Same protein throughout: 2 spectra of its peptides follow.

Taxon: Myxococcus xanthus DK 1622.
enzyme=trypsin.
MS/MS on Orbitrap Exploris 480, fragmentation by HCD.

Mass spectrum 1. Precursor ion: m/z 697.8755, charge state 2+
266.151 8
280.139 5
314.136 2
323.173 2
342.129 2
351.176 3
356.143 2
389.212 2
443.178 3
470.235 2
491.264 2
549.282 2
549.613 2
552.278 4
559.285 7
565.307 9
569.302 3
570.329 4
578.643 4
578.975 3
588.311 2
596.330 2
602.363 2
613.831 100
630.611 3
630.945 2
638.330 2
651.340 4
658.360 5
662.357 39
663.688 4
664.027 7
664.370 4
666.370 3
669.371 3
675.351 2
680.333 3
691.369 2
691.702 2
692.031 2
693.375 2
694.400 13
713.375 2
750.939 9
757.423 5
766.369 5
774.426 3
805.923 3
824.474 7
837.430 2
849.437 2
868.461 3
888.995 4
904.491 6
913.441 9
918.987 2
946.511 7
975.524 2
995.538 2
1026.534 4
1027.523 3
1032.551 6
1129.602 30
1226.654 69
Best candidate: APPPGAFVVPGTER
Estimated confidence: 99%
Competing matches: none
Explained peaks:
266.151 8 b3
280.139 5 n/a
314.136 2 n/a
323.173 2 internal PPGA
342.129 2 n/a
351.176 3 n/a
356.143 2 n/a
389.212 2 n/a
443.178 3 n/a
470.235 2 n/a
491.264 2 b6
549.282 2 n/a
549.613 2 n/a
552.278 4 n/a
559.285 7 y5
565.307 9 y11 2+
569.302 3 n/a
570.329 4 n/a
578.643 4 n/a
578.975 3 n/a
588.311 2 n/a
596.330 2 n/a
602.363 2 n/a
613.831 100 y12 2+
630.611 3 n/a
630.945 2 n/a
638.330 2 b7
651.340 4 n/a
658.360 5 y6
662.357 39 y13 2+
663.688 4 n/a
664.027 7 n/a
664.370 4 n/a
666.370 3 n/a
669.371 3 n/a
675.351 2 n/a
680.333 3 n/a
691.369 2 n/a
691.702 2 n/a
692.031 2 n/a
693.375 2 n/a
694.400 13 n/a
713.375 2 n/a
750.939 9 n/a
757.423 5 y7
766.369 5 n/a
774.426 3 n/a
805.923 3 n/a
824.474 7 n/a
837.430 2 n/a
849.437 2 n/a
868.461 3 n/a
888.995 4 n/a
904.491 6 y8
913.441 9 n/a
918.987 2 n/a
946.511 7 n/a
975.524 2 y9
995.538 2 n/a
1026.534 4 n/a
1027.523 3 n/a
1032.551 6 y10
1129.602 30 y11
1226.654 69 y12

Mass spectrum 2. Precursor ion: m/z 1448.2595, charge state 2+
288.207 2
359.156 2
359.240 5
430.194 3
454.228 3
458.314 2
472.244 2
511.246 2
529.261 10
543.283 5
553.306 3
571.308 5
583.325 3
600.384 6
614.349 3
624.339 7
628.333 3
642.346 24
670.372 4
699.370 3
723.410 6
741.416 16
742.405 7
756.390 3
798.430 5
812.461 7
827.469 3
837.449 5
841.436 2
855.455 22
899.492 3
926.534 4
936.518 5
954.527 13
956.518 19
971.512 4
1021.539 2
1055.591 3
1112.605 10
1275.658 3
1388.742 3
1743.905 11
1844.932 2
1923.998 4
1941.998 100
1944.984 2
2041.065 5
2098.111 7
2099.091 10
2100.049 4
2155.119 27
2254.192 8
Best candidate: VASAEALVGGVPTPEELYGVGSPDAAVALR
Estimated confidence: 99%
Competing matches: none
Explained peaks:
288.207 2 y2
359.156 2 internal ASAE
359.240 5 y3
430.194 3 n/a
454.228 3 internal PDAAV
458.314 2 y4
472.244 2 n/a
511.246 2 b6-H2O
529.261 10 b6
543.283 5 n/a
553.306 3 n/a
571.308 5 n/a
583.325 3 n/a
600.384 6 y6
614.349 3 a7
624.339 7 b7-H2O
628.333 3 n/a
642.346 24 b7
670.372 4 n/a
699.370 3 n/a
723.410 6 b8-H2O
741.416 16 b8
742.405 7 n/a
756.390 3 n/a
798.430 5 b9
812.461 7 y8
827.469 3 a10
837.449 5 b10-H2O
841.436 2 n/a
855.455 22 b10
899.492 3 y9
926.534 4 a11
936.518 5 b11-H2O
954.527 13 b11
956.518 19 y10
971.512 4 y19 2+
1021.539 2 n/a
1055.591 3 y11
1112.605 10 y12
1275.658 3 y13
1388.742 3 y14
1743.905 11 y17
1844.932 2 y18
1923.998 4 y19-H2O
1941.998 100 y19
1944.984 2 n/a
2041.065 5 y20
2098.111 7 y21
2099.091 10 n/a
2100.049 4 n/a
2155.119 27 y22
2254.192 8 y23

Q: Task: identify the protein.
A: Zinc finger/thioredoxin putative domain-containing protein (MXAN_5813, Q1D073).

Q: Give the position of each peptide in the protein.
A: APPPGAFVVPGTER (141-154), VASAEALVGGVPTPEELYGVGSPDAAVALR (705-734).

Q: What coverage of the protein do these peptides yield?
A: Covered residues: 44/787 (6%).